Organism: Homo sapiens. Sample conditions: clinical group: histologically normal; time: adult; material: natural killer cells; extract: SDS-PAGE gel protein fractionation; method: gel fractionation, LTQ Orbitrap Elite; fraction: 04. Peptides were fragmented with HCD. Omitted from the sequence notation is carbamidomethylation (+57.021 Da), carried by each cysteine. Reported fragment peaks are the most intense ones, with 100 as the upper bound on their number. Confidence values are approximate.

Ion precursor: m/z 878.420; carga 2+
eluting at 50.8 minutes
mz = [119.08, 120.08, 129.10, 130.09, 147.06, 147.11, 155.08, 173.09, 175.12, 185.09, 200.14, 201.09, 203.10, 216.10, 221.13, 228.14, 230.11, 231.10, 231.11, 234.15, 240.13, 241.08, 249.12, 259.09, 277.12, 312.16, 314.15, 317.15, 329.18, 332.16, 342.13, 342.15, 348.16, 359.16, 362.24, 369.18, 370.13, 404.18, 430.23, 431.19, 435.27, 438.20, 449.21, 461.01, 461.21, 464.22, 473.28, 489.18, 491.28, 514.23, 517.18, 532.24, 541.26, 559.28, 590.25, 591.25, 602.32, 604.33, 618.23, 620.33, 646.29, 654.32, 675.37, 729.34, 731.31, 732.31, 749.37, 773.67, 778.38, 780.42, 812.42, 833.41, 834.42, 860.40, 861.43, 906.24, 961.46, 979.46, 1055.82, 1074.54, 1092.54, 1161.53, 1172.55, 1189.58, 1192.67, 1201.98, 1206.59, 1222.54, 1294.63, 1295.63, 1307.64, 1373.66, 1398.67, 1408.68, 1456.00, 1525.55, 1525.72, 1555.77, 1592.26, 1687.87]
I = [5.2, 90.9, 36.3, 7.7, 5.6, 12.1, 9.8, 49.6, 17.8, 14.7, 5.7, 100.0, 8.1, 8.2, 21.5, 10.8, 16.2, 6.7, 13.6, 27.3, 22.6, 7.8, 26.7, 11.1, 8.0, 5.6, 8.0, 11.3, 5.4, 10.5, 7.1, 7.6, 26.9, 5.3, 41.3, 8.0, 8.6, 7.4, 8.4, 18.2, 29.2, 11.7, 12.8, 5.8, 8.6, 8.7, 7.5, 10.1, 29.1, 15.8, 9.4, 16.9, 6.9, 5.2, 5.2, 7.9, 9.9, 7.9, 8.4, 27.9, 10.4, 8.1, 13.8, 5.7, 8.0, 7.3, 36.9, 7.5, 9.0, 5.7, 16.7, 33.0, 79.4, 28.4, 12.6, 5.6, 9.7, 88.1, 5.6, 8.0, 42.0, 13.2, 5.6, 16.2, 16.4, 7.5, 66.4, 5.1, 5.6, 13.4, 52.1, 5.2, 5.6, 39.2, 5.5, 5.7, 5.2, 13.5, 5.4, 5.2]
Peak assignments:
mz,ion
147.11,y1 +K
234.15,y2 +S
362.24,y3 +K
491.28,y4 +E
620.33,y5 +E
749.37,y6 +E
979.46,y8 +TE
1092.54,y9 +L
1206.59,y10 +N
1307.64,y11 +T
654.32,y11++
1408.68,y12 +T
1555.77,y13 +F
778.38,y13++
201.09,b2 +AE
348.16,b3 +F
449.21,b4 +T
129.10,y1-H2O
130.09,y1-NH3
473.28,y4-H2O
602.32,y5-H2O
961.46,y8-H2O
1074.54,y9-H2O
431.19,b4-H2O
532.24,b5-H2O
646.29,b6-H2O
173.09,a2
185.09,int TT-H2O
200.14,int NL-CO
203.10,int TT
216.10,int TN
221.13,int FT-CO
228.14,int NL
231.10,int TE
231.11,int FT-H2O
241.08,int EE-H2O
249.12,int FT
259.09,int EE
277.12,int EF
317.15,int TTN
329.18,int TNL
430.23,int TTNL
464.22,int FTTN
489.18,int TEEE
517.18,int EEEE
120.08,imm F
Interpretation: AEFTTNLTEEEEKSK
Reliability: 99%
Runners-up: none in contention
PTMs: none; Theoretical neutral mass: 1754.8210 Da; Intensity explained: 64%; Cleavages seen: 12 of 14; From protein: Myosin-9 (MYH9, P35579); Residues: 1002-1016